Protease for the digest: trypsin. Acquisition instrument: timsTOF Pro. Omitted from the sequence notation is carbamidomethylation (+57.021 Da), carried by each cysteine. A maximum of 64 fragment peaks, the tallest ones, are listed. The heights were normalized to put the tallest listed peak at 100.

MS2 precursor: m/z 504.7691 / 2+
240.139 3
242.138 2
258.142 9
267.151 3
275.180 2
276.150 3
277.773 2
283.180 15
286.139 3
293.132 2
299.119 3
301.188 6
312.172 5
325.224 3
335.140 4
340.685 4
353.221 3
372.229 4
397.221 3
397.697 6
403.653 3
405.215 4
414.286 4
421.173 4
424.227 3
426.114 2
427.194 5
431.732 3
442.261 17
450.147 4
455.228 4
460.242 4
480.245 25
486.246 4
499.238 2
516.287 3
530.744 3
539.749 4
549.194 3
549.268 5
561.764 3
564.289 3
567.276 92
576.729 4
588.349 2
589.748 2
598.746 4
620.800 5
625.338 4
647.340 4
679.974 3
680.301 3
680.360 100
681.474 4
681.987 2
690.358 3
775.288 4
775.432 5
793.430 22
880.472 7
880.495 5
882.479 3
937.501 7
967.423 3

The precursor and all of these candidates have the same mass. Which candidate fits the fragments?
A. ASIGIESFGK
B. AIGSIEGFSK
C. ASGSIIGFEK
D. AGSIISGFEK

Candidate D.

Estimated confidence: 99%
Ion assignments: y4 (480.245); y5 +S (567.276); y6 +I (680.360); y6 2+ (340.685); y7 +I (793.430); y7 2+ (397.221); y8 +S (880.472); y9 +G (937.501); b5 (442.261); y2-H2O (258.142); y3-H2O (405.215); y5-H2O (549.268); y7-H2O (775.432); y8-H2O 2+ (431.732); y9-H2O 2+ (460.242); SGFE internal (421.173)